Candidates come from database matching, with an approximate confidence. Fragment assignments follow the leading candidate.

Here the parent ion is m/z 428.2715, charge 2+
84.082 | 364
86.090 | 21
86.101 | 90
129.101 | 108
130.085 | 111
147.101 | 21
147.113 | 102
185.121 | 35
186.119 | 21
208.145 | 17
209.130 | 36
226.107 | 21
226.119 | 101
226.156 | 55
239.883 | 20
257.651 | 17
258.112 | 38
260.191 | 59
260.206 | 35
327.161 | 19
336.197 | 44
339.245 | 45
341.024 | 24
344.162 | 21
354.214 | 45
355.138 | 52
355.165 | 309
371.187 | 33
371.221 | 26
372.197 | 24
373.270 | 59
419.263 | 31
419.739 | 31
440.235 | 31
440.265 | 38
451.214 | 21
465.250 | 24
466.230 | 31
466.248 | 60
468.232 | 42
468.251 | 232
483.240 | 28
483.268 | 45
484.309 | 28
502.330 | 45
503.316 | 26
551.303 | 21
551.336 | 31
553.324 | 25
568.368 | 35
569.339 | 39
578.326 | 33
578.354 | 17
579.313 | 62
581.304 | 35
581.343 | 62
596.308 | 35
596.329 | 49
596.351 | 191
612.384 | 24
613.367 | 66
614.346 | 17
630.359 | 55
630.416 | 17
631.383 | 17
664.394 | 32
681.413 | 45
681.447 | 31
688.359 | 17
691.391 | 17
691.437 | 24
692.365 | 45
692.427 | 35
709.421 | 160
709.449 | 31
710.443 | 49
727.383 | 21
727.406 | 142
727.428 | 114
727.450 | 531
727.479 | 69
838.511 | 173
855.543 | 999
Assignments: 147.11 (y1); 260.19 (y2); 373.27 (y3); 502.33 (y4); 630.36 (y5); 727.43 (y6); 226.16 (b2); 354.21 (b3); 483.27 (b4); 596.35 (b5); 709.42 (b6); 129.10 (y1-H2O); 130.09 (y1-NH3); 484.31 (y4-H2O); 612.38 (y5-H2O); 613.37 (y5-NH3); 208.15 (b2-H2O); 209.13 (b2-NH3); 336.20 (b3-H2O); 465.25 (b4-H2O); 466.23 (b4-NH3); 578.33 (b5-H2O); 579.31 (b5-NH3); 691.39 (b6-H2O); 419.26 (precursor-H2O++); 419.74 (precursor-NH3++); 855.54 (precursor); 355.17 (int PQE); 371.19 (int QEI); 468.25 (int PQEI); 84.08 (Imm-K-NH3)
Best match: KPQEIIK
Estimated confidence: 99%
PTMs: none; Formula: C39H70N10O11; Theoretical neutral mass: 854.5226 Da; Error: +6.9 ppm; Matched intensity: 58%; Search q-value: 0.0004; Order taken from the database: none

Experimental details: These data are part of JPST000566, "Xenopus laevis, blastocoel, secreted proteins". Species of origin: Xenopus laevis. Enzyme used for proteolysis: trypsin.